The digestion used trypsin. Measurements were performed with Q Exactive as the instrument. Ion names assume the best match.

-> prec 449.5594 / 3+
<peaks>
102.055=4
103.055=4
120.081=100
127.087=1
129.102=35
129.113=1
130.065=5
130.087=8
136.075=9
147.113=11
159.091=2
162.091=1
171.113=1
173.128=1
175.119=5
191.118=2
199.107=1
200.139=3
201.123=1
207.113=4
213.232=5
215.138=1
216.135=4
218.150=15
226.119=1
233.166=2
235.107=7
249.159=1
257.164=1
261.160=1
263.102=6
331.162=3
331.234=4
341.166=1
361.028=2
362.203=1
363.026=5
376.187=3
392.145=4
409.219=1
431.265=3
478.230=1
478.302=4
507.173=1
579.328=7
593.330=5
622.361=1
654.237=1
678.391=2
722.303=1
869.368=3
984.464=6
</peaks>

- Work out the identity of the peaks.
  immonium E	102.055
immonium F	120.081
y1-H2O	129.102
y1-NH3	130.087
y1	147.113
y2-H2O	200.139
y2-NH3	201.123
a2	207.113
internal SK	216.135
y2	218.150
internal FI-CO	233.166
b2	235.107
internal FI	261.160
internal DF	263.102
internal SKD	331.162
y3	331.234
internal DFI	376.187
internal DFE	392.145
b4	478.230
y4	478.302
internal DFED	507.173
y5	593.330
b7	869.368
y8	984.464

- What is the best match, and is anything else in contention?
  FSKDFEDFIAK (99%)